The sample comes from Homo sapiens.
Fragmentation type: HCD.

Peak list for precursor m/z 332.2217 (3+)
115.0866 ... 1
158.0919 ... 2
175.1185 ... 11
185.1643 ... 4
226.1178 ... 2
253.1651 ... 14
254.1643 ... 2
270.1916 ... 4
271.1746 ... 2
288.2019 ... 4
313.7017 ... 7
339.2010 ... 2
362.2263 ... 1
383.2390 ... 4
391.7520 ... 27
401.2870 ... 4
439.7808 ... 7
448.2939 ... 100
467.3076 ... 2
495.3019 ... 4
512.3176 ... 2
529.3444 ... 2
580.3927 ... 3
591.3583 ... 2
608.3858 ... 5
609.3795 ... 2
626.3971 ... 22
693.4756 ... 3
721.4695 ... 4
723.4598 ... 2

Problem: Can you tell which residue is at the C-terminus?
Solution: Arginine, symbol R.

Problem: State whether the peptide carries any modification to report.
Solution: None to report.

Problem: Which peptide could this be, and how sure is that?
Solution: VLRPQLIR (high)

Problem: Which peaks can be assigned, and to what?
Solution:
- 158.0919: y1-NH3
- 175.1185: y1
- 185.1643: a2
- 226.1178: int PQ
- 270.1916: y2-H2O
- 271.1746: y2-NH3
- 288.2019: y2
- 313.7017: y5 2+
- 339.2010: int PQL
- 383.2390: y6-NH3 2+
- 391.7520: y6 2+
- 401.2870: y3
- 439.7808: y7-NH3 2+
- 448.2939: y7 2+
- 495.3019: int LRPQ
- 512.3176: y4-NH3
- 529.3444: y4
- 626.3971: y5

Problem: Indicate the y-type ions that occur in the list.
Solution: y1, y2, y3, y4, y5, y6 and y7.